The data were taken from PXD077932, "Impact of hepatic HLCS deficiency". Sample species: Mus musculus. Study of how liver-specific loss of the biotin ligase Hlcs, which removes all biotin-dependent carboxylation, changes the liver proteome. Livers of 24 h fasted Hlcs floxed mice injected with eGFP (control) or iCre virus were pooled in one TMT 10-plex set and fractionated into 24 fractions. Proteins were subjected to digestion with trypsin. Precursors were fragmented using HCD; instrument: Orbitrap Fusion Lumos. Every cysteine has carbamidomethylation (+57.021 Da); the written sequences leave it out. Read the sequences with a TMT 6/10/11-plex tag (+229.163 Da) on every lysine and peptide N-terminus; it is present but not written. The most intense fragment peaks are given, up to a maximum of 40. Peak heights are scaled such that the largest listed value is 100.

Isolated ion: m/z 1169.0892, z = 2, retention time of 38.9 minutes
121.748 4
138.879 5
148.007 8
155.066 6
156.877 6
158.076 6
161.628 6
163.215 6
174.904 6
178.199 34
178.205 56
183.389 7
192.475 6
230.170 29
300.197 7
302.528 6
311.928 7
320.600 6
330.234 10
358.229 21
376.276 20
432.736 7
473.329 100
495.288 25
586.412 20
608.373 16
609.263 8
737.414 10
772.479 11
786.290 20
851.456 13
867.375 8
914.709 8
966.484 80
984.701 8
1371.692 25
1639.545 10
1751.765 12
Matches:
1. QHLENDPGSNEDADIPK - 99%
Formula: C93[13C]8H159N25[15N]2O36; Calculated monoisotopic mass: 2336.1650 Da; Mass error: -0.5 ppm; Intensity explained: 62%; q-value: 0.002; Protein: Thioredoxin-like protein 1 (Txnl1, Q8CDN6); Residues: 105-121; Precursor neutral mass: 2336.164 Da
Peak identities:
y1: 376.276
y2: 473.329
y3: 586.412
y5: 772.479
y11: 1371.692
b1: 358.229
b2: 495.288
b3: 608.373
b4: 737.414
b5: 851.456
b6: 966.484
b14: 1751.765
b14-18^2: 867.375
a1: 330.234
intact tag: 230.170